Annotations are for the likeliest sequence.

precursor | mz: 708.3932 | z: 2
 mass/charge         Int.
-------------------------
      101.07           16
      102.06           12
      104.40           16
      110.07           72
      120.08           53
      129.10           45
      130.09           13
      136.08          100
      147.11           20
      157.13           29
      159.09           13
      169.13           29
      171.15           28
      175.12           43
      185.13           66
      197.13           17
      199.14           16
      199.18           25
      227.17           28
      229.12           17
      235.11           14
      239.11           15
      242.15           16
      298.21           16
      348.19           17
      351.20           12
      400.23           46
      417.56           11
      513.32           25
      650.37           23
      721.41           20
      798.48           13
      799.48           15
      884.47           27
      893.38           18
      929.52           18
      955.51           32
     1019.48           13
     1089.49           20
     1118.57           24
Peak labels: 175.12 = y1; 400.23 = y3; 513.32 = y4; 650.37 = y5; 721.41 = y6; 884.47 = y7; 955.51 = y8; 1118.57 = y9; 185.13 = b2; 298.21 = b3; 157.13 = a2; 235.11 = YA internal; 348.19 = ALY internal; 101.07 = imm Q; 110.07 = imm H; 136.08 = imm Y
Proposed peptide: IALYAYAHLPQR
Conf.: 0.99
Molecular formula: C67H102N18O16
Theoretical neutral mass: 1414.7721 Da
Precursor error: -0.2 ppm
Share of listed intensity explained: 54%
Bond coverage: 9 of 11
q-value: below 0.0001
Protein: Coproporphyrinogen-III oxidase (hemN, A0ABR4RCJ9)
Precursor neutral mass: 1414.772 Da
Order taken from the database: I1-A2, P10-Q11

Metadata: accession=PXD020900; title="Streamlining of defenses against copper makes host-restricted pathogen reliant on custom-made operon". Sampled organism(s): Bordetella bronchiseptica. Experimental condition: material: cells; medium: Stainer-Scholte medium. The proteins had been digested by trypsin. Recorded on Q Exactive.